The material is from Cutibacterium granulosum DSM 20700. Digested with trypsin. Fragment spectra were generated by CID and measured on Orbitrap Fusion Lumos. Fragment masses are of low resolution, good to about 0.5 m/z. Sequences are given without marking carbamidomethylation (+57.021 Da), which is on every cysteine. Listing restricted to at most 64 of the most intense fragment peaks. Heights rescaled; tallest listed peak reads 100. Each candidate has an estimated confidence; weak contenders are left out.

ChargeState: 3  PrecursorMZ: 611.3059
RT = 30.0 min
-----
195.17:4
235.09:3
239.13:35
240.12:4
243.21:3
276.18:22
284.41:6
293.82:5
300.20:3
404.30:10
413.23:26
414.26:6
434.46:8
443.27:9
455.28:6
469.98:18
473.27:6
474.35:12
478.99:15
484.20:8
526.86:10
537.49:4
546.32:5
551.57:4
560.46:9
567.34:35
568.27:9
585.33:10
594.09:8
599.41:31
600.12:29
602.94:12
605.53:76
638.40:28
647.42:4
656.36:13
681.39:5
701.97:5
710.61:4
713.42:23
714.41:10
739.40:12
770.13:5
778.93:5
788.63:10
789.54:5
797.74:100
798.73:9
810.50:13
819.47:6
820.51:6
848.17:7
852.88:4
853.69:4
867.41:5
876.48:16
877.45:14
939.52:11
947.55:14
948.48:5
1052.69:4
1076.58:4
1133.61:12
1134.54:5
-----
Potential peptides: {"HTPHLLGEAYNWHTR": "99%"}
Modified residues: none
Calculated monoisotopic mass: 1830.8914 Da
Precursor error: +2.4 ppm
Intensity explained: 66%
Bonds covered: 12 of 14
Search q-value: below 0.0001
Precursor neutral mass: 1830.896 Da
Residues the ladder does not order: P3-H4, T14-R15
Peak assignments: {"239.13": "b2+", "276.18": "y2+", "293.82": "b5++", "300.20": "y4++", "413.23": "y3+", "414.26": "y3+ iso1", "443.27": "b8++", "455.28": "b4-H2O+", "469.98": "b9-H2O++", "473.27": "b4+", "474.35": "y7++", "478.99": "b9++", "560.46": "b10++", "567.34": "y9++", "599.41": "y4+", "605.53": "parent-H2O+++", "681.39": "b6-H2O+", "710.61": "b12++", "713.42": "y5+", "714.41": "y5+ iso1", "778.93": "b13++", "788.63": "y13-H2O++", "797.74": "y13++", "820.51": "b14-H2O++", "848.17": "y14++", "876.48": "y6+", "947.55": "y7+", "948.48": "y7+ iso1", "1076.58": "y8+", "1133.61": "y9+", "1134.54": "y9+ iso1"}